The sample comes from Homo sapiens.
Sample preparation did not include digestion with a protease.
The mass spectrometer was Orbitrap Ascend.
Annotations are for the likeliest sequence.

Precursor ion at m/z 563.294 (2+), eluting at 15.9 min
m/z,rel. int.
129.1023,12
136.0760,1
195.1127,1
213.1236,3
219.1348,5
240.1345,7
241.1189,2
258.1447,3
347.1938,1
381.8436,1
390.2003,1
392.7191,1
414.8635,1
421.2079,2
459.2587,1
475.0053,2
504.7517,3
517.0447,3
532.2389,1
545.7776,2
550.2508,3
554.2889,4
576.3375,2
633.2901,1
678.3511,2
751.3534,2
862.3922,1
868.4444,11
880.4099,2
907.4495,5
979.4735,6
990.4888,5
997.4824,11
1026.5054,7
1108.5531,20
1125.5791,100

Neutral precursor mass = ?
The neutral mass is 1124.573 Da, from (m/z − 1.00728) × 2.

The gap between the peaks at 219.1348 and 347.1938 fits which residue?
A residue mass of 128.0586, that of glutamine (Q), matches the observed gap of 128.0590.

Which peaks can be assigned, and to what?
precursor 1125.5791 | y7 868.4444 | y8 997.4824 | b2-18 240.1345 | y8-18 979.4735 | b7 907.4495 | b8-18 990.4888 | y2 219.1348 | precursor-18(2+) 554.2889 | b8(2+) 504.7517 | b4 550.2508 | b2 258.1447 | b5 678.3511 | b3 421.2079 | y5 576.3375 | b2-17 241.1189 | y3 347.1938 | b4-18 532.2389 | b6(2+) 390.2003 | KTQT internal 459.2587 | Y immonium 136.0760

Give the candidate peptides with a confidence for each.
KEYEKTQTV
Posterior probability: 0.99

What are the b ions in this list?
b2, b3, b4, b5, b6, b7 and b8.

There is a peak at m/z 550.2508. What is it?
At m/z 550.2508: b4, corresponding to the first 4 residues (KEYE), charge 1+.